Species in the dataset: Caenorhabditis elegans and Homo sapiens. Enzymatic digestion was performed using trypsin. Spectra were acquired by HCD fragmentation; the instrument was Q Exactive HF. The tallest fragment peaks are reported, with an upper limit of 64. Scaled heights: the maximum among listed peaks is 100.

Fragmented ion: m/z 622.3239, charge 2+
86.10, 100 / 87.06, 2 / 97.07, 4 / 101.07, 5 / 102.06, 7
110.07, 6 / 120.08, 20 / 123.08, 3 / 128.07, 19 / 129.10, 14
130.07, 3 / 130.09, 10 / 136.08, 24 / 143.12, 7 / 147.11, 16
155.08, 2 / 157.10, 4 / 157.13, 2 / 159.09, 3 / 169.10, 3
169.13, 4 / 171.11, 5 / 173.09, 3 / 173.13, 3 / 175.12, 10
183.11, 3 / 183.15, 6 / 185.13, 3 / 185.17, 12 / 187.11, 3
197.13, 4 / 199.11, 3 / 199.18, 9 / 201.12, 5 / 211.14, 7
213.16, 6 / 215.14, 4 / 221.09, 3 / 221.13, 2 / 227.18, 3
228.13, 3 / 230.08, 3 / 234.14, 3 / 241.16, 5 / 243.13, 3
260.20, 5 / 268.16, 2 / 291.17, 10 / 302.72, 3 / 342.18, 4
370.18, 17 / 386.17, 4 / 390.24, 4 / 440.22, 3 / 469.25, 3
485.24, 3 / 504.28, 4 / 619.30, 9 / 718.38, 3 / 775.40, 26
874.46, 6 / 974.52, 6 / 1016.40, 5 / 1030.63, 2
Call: C[+39.9949]LLVGVDNVGSK
Assignment confidence: 70%
Precursor neutral mass: 1242.633 Da
Matched peaks:
ion	m/z
imm L/I	86.10
y8	775.40
b3	370.18
y1	147.11
y1-H2O	129.10
int. LV-CO	185.17
y1-NH3	130.09
y3	291.17
int. LL-CO	199.18
y6	619.30
y9	874.46
int. LV	213.16
y4	390.24
y5	504.28
int. GVDN	386.17
a3	342.18
int. VG	157.10
int. DN	230.08
int. LL	227.18
y7	718.38
b4	469.25
y2	234.14
imm N	87.06